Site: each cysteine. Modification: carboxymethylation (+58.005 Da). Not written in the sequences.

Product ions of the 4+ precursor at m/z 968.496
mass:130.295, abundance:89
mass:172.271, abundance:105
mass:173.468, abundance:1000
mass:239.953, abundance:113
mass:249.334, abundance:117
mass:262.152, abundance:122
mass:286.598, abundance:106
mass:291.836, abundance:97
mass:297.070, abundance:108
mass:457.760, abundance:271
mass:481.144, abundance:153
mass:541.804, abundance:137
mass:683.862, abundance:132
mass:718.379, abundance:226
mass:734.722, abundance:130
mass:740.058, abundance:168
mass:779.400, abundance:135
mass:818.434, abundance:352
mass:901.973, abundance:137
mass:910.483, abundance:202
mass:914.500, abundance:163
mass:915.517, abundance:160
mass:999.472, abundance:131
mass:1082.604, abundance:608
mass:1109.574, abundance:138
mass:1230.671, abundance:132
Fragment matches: 262.152: y2; 718.379: y6; 914.500: y8; 457.760: y8^2+; 1082.604: y10; 541.804: y10^2+; 683.862: b12^2+; 818.434: b15^2+; 910.483: b17^2+; 1109.574: y21-18^2+; 901.973: b17-17^2+
Match: RVEIQM[Oxidation]PKPAEAPTAPSPAQTLENSEPAPVSQLQSR (60%)
Observed mass: 3869.955 Da

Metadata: organism=Homo sapiens. Conditions of this sample: material: immortalized podocytes, streptavidin pulldown. The sample was digested using trypsin. For these measurements the instrument was Orbitrap Fusion.